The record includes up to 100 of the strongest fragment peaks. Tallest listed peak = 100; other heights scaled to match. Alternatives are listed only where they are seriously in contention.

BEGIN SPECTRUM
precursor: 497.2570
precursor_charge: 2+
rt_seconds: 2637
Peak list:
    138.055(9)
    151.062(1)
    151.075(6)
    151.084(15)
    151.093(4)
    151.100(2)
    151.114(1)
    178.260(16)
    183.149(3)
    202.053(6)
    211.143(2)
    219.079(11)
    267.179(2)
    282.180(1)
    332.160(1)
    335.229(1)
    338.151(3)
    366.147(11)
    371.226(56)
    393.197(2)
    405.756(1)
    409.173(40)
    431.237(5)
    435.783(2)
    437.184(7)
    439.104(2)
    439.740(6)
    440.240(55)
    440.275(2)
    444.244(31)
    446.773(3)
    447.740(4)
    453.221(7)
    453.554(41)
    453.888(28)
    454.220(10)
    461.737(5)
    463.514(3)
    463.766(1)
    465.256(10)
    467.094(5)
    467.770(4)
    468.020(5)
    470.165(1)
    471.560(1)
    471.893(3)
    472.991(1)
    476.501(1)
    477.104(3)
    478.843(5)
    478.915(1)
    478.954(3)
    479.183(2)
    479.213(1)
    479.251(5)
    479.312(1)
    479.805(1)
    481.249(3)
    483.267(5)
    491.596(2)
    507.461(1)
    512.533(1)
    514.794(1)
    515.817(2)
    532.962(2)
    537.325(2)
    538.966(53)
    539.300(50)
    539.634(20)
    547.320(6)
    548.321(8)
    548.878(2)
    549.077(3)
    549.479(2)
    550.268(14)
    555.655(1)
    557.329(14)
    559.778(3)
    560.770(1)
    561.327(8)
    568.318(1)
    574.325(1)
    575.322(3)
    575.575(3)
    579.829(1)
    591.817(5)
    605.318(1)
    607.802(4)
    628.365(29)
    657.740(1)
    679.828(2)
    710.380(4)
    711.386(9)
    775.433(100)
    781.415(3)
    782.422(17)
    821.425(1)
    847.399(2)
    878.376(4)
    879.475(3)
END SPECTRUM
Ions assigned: b2 at 219.079 | a3 at 338.151 | b3 at 366.147 | b4 at 437.184 | y4 at 444.244 | y8-NH3^2 at 453.221 | y8^2 at 461.737 | precursor-CH4SO^2 at 465.256 | b5 at 550.268 | y5 at 557.329 | y6 at 628.365 | y7 at 775.433 | b8 at 847.399
Possible sequences: {"AM(ox)FALPAEK": "secure"}
Modifications: oxidation on M2; Calculated monoisotopic mass: 992.5001 Da; Mass error: -0.7 ppm; Explained intensity: 28%; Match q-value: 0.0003; Protein's organism: Homo sapiens; Residues the ladder does not order: P6-E8
Looks chimeric with: LPAYGRTTL (2+), giving b2 at 211.143 | b3 at 282.180 | y5 at 547.320 | y6 at 710.380 | y7 at 781.415

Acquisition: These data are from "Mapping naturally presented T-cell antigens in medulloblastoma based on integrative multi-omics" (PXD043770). Species of origin: Homo sapiens. Sample conditions: material: brain tumor tissue; clinical group: medulloblastoma; extract: HLA class I immunoprecipitation (W6/32). The analysis was done without digesting the sample with a protease. MS instrument: Orbitrap Fusion Lumos | fragmentation: CID.